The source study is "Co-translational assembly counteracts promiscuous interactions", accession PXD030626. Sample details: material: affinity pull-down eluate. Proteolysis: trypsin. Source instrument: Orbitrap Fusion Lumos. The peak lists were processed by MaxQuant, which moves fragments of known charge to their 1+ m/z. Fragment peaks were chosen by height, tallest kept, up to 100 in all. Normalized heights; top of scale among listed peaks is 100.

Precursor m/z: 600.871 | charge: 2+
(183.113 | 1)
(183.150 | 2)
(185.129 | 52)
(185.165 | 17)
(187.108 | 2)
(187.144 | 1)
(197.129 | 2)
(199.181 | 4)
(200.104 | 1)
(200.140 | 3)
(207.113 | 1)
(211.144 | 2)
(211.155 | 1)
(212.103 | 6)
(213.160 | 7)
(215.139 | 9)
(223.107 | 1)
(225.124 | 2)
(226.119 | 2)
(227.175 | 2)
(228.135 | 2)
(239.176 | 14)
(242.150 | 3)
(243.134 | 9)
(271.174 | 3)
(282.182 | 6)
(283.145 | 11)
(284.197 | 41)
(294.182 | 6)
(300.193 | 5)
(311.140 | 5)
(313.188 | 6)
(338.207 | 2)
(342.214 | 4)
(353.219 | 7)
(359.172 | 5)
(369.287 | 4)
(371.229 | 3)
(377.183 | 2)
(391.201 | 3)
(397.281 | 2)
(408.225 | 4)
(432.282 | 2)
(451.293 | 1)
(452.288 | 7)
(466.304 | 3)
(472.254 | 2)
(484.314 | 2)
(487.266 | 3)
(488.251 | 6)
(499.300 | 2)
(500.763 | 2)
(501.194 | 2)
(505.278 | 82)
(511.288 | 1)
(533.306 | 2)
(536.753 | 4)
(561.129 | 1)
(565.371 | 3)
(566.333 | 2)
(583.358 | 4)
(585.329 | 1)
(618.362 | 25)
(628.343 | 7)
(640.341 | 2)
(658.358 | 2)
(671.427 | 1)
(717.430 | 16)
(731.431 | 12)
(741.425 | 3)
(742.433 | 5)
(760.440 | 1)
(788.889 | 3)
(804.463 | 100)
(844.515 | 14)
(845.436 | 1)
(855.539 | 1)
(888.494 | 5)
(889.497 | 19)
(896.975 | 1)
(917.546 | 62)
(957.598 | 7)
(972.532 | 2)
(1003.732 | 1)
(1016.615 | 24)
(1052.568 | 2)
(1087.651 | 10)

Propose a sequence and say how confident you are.
* IAVISVLPNFK 99%

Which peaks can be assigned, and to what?
804.463 (y7); 505.278 (y4); 917.546 (y8); 185.129 (b2); 284.197 (b3); 618.362 (y5); 1016.615 (y9); 185.165 (internal-VI-CO); 717.430 (y6); 1087.651 (y10); 213.160 (internal-VI); 294.182 (y2); 282.182 (internal-VIS-H2O); 212.103 (internal-PN); 488.251 (y4-NH3); 359.172 (internal-PNF); 300.193 (internal-VIS); 369.287 (a4); 408.225 (y3); 371.229 (internal-AVIS); 487.266 (y4-H2O); 466.304 (b5-H2O); 565.371 (b6-H2O); 391.201 (y3-NH3); 187.108 (internal-SV); 397.281 (b4); 484.314 (b5); 183.150 (internal-LP-CO); 472.254 (internal-LPNF); 211.144 (internal-LP)